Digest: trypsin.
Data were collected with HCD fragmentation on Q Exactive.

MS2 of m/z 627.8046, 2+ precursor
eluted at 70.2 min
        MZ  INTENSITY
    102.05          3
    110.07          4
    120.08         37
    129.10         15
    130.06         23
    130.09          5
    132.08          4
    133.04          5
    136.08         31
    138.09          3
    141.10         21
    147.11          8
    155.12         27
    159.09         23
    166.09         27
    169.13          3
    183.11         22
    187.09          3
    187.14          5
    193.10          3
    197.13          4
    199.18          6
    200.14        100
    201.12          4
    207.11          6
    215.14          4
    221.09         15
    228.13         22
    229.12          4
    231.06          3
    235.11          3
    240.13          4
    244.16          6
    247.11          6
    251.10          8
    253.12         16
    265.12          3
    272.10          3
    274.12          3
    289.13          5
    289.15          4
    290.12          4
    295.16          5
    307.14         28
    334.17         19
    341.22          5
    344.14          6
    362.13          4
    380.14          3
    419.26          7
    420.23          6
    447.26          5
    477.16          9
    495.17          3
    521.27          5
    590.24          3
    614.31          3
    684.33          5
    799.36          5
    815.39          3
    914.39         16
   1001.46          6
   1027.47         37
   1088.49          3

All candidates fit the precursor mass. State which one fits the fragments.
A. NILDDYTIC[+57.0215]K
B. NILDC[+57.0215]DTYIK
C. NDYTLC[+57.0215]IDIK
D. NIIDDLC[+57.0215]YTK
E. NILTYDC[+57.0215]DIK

A

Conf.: 0.99
Assignments: y1-H2O (129.10) | y1-NH3 (130.09) | imm C(cam) (133.04) | imm Y (136.08) | y1 (147.11) | int. TI-CO (187.14) | int. TI-H2O (197.13) | a2 (200.14) | int. LD-CO (201.12) | int. TI (215.14) | b2 (228.13) | int. LD (229.12) | int. DD (231.06) | int. YT-H2O (247.11) | int. YT (265.12) | int. IC[+57.0215] (274.12) | y2-H2O (289.13) | y2-NH3 (290.12) | y2 (307.14) | b3 (341.22) | int. LDD (344.14) | int. DYT-H2O (362.13) | int. DYT (380.14) | y3 (420.23) | int. DDYT (495.17) | y4 (521.27) | y5 (684.33) | y6 (799.36) | y7 (914.39) | y8 (1027.47)